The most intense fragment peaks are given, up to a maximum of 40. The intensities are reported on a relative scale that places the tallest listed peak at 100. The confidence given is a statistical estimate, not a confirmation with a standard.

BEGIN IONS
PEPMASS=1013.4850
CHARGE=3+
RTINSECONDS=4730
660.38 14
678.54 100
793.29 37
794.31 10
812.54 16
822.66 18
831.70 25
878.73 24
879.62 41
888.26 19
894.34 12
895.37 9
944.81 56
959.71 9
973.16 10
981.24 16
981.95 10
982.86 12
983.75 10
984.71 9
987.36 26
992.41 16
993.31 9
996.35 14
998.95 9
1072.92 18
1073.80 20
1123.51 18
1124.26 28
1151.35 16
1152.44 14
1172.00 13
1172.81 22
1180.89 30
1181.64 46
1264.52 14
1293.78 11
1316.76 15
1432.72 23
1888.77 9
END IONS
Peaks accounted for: y7+ = 793.29, y8+ +T = 894.34, y10+ +QE = 1151.35, y11+ +I = 1264.52, b7+ = 992.41, b13++ = 831.70, b14++ +L = 888.26, b15++ +I = 944.81, b17++ +QE = 1072.92, b18++ +T = 1123.51, b19++ +D = 1180.89, b22++ +PGA = 1293.78, b13-H2O++ = 822.66, b19-H2O++ = 1172.00, b10++ or y6-H2O+ = 660.38, b11+ or b24++ = 1432.72, y7+ M+1 = 794.31, b7+ M+1 = 993.31, y10+ M+1 = 1152.44
Suggested sequence: (+229.16)-GNLGM(+15.99)NC(+57.02)QQALQTLIQETDPGADYR, probability 0.90
Modified residues: a TMT 6/10/11-plex tag on the N-terminus, oxidation on M5 and carbamidomethylation on C7
Precursor mass error: -3.4 ppm
Intensity explained: 45%
Backbone bonds with an ion: 8 of 24
Taxon: Sus scrofa

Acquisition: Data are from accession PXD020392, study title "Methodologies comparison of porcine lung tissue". Source organism: Sus scrofa domesticus. Digestion: trypsin. The spectra come from Orbitrap Fusion Lumos, and fragmentation was by CID. Low-resolution MS/MS; allow 0.5 m/z on fragment masses.